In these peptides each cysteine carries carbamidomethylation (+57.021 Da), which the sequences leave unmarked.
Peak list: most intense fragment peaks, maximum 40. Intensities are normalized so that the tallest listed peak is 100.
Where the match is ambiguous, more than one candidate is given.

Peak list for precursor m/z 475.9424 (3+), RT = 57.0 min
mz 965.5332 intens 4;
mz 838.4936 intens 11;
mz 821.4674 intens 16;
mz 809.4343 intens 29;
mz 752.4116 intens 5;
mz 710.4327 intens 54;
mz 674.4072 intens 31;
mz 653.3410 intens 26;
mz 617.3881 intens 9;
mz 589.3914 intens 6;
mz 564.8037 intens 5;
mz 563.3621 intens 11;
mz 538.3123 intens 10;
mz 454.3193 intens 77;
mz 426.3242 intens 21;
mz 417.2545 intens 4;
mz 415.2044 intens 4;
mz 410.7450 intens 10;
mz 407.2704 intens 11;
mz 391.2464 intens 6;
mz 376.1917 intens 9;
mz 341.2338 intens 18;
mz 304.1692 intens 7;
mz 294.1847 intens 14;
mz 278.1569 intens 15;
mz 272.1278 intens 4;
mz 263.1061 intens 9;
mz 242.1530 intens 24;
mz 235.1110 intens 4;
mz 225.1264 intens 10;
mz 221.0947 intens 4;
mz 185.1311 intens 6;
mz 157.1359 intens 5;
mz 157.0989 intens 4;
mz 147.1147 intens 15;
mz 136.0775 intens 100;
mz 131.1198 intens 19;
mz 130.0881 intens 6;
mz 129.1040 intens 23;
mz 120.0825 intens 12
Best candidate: RIALYGVDFLMK
Probability correct: 0.99
PTMs: none
Elemental formula: C67H108N16O16S
Cleavages seen: 9 of 11
Protein match: Formate acetyltransferase (pflB, A0AAW9KBM5)
Protein positions: 176-187
Measured neutral mass: 1424.805 Da
Residues the ladder does not order: R1-A3
Ion assignments: 147.1147 [y1]; 278.1569 [y2]; 391.2464 [y3]; 538.3123 [y4]; 653.3410 [y5]; 752.4116 [y6]; 809.4343 [y7]; 341.2338 [b3]; 454.3193 [b4]; 617.3881 [b5]; 674.4072 [b6]; 129.1040 [y1-H2O]; 130.0881 [y1-NH3]; 426.3242 [a4]; 589.3914 [a5]; 157.0989 [int(GV)]; 157.1359 [int(IA-CO)]; 185.1311 [int(IA)]; 221.0947 [int(YG)]; 235.1110 [int(DF-CO)]; 263.1061 [int(DF)]; 272.1278 [int(GVD)]; 376.1917 [int(DFL)]; 120.0825 [F immonium]; 136.0775 [Y immonium]
Probable co-eluting peptide: IQFGVLFK/2 at m/z 476.29, with 242.1530 [b2]; 294.1847 [y2]; 407.2704 [y3]; 563.3621 [y5]; 710.4327 [y6]; 838.4936 [y7]

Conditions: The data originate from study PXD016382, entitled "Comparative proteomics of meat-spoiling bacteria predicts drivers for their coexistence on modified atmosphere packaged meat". Recorded for this sample: material: bacterial cells; medium: meat simulation medium; time: exponential growth phase. Proteolysis was carried out with trypsin. The peptide ions were fragmented by HCD; the mass spectrometer was Q Exactive HF-X.